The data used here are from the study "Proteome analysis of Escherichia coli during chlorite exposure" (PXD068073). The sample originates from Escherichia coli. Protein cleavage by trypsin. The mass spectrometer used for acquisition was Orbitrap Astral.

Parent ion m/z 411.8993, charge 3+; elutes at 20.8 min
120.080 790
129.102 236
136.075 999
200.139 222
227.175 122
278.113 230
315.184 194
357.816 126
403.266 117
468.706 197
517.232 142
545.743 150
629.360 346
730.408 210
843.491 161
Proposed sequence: YNILTPEQKK
Certainty: near certain, 99%
Close rivals: -
PTMs: none; Formula: C56H92N14O17; Error: -0.3 ppm; Explained intensity: 62%; Bonds covered: 5 of 9; Source protein: Periplasmic chaperone Spy (spy, Q8XDZ4); Position in protein: 127-136; Observed mass: 1232.676 Da; Cleavage: one end was not made by the enzyme
Annotated peaks: 403.266 is y3+, 629.360 is y5+, 315.184 is y5++, 730.408 is y6+, 843.491 is y7+, 278.113 is b2+, 129.102 is y1-H2O+, 227.175 is int(IL), 136.075 is imm Y